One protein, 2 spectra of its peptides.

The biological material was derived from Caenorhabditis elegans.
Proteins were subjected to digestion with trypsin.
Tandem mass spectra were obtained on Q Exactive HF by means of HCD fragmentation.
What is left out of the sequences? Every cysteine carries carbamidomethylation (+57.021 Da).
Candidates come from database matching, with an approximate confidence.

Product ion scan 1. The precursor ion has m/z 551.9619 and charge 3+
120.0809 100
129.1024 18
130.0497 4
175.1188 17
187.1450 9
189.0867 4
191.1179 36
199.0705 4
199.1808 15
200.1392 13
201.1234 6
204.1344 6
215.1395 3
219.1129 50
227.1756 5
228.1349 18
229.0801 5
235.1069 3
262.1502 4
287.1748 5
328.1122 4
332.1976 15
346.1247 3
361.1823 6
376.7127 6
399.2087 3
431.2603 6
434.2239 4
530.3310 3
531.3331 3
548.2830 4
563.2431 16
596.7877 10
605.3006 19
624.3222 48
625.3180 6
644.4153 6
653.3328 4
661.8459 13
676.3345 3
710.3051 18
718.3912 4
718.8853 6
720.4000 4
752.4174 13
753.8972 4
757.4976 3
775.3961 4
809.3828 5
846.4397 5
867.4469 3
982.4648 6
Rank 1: FALLNLDDKPQHSR
Posterior probability: 99%
Peak identities: F immonium = 120.0809, y1 = 175.1188, a2 = 191.1179, LL-CO internal = 199.1808, LN-CO internal = 200.1392, b2 = 219.1129, LL internal = 227.1756, LN internal = 228.1349, y2 = 262.1502, b3 = 332.1976, y6^2 = 376.7127, y3 = 399.2087, y7^2 = 434.2239, y9^2 = 548.2830, y10-NH3^2 = 596.7877, y10^2 = 605.3006, y5 = 624.3222, y11-NH3^2 = 653.3328, y11^2 = 661.8459, y12^2 = 718.3912, y6 = 752.4174, y13^2 = 753.8972, y7 = 867.4469, y8 = 982.4648

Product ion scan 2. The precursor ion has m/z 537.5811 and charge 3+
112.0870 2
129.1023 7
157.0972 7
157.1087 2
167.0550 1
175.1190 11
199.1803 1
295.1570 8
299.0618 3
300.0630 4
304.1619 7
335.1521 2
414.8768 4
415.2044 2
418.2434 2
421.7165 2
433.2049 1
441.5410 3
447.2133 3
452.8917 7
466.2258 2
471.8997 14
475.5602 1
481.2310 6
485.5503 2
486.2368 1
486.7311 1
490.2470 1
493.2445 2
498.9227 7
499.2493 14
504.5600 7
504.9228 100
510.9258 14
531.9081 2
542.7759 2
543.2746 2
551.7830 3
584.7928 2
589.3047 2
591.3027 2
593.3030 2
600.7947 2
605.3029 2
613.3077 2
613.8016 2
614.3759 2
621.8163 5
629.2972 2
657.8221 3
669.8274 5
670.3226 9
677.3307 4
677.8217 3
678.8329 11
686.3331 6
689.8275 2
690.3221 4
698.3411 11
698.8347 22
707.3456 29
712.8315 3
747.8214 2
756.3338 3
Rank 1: VGNGT(ph)LERDREER
Posterior probability: 99%
Peak identities: R-NH3 immonium = 112.0870, a2 = 129.1023, b2 = 157.0972, y1-H2O = 157.1087, y1 = 175.1190, y4^2 = 295.1570, y2 = 304.1619, y6-H2O^2 = 421.7165, y3 = 433.2049, y11^3 = 485.5503, y7-H2O^2 = 486.2368, y7-NH3^2 = 486.7311, y12^3 = 504.5600, precursor-H3PO4^3 = 504.9228, precursor-NH3^3 = 531.9081, y8-H2O^2 = 542.7759, y8-NH3^2 = 543.2746, y8^2 = 551.7830, y4 = 589.3047, y9-H3PO4^2 = 593.3030, b11-H3PO4^2 = 605.3029, y10-H3PO4^2 = 621.8163, b12-H3PO4^2 = 669.8274, y11-H3PO4^2 = 678.8329, y12-H3PO4^2 = 707.3456, y12-NH3^2 = 747.8214, y12^2 = 756.3338

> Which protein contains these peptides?
K+/Cl-Cotransporter (kcc-2, H2KZC3).

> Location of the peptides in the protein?
FALLNLDDKPQHSR (704-717), VGNGTLERDREER (1041-1053).

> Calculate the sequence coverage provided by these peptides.
They account for 27 of the protein's 1129 residues (2%).